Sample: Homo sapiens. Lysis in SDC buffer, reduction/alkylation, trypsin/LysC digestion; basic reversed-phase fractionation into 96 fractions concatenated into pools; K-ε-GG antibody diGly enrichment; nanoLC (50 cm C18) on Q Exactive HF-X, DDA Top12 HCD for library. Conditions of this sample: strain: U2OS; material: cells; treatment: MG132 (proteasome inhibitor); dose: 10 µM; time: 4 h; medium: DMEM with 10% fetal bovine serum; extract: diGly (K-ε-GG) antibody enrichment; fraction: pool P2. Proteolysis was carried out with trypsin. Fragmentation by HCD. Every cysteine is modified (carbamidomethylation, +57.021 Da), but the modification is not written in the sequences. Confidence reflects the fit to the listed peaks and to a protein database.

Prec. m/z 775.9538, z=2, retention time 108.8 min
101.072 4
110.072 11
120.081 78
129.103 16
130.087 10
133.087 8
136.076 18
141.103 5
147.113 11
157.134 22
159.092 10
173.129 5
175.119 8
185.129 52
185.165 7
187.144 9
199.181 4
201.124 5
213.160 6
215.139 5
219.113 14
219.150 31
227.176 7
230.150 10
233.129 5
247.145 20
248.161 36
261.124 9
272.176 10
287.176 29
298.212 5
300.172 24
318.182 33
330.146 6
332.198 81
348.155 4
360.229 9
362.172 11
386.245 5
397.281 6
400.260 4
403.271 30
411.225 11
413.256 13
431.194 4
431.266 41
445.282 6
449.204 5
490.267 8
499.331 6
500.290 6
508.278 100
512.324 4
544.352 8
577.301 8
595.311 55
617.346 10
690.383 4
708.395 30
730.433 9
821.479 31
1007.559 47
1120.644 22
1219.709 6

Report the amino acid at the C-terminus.
K, lysine.

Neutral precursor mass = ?
(m/z − 1.00728) × 2 = 1549.893 Da.

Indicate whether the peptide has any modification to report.
No.

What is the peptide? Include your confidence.
IAFVIWLLSPYTK
Posterior probability: 0.99

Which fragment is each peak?
  120.081 imm F
  129.103 y(1)-H2O
  130.087 y(1)-NH3
  136.076 imm Y
  147.113 y(1)
  157.134 a(2)
  159.092 imm W
  173.129 int(LS-CO)
  185.129 b(2)
  185.165 int(VI-CO)
  199.181 int(LL-CO)
  201.124 int(LS)
  213.160 int(VI)
  219.113 int(AF)
  219.150 int(FV-CO)
  227.176 int(LL)
  230.150 y(2)-H2O
  233.129 int(PY-CO)
  247.145 int(FV)
  248.161 y(2)
  261.124 int(PY)
  272.176 int(IW-CO)
  300.172 int(IW)
  318.182 int(AFV)
  330.146 int(SPY-H2O)
  332.198 b(3)
  348.155 int(SPY)
  360.229 int(FVI)
  362.172 int(PYT)
  403.271 a(4)
  411.225 y(3)
  413.256 b(4)-H2O
  431.266 b(4)
  449.204 int(SPYT)
  490.267 y(4)-H2O
  500.290 int(WLLS)
  508.278 y(4)
  512.324 int(VIWL)
  544.352 b(5)
  577.301 y(5)-H2O
  595.311 y(5)
  690.383 y(6)-H2O
  708.395 y(6)
  730.433 b(6)
  821.479 y(7)
  1007.559 y(8)
  1120.644 y(9)
  1219.709 y(10)

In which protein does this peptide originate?
Receptor expression-enhancing protein 2 (REEP2, Q9BRK0), residues 70 to 82 (other genes whose proteins hold it: 1).

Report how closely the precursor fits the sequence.
From the calculated m/z, 775.9527, an error of +1.4 ppm follows.

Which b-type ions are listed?
b2, b3, b4, b5 and b6.

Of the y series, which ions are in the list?
y1, y2, y3, y4, y5, y6, y7, y8, y9 and y10.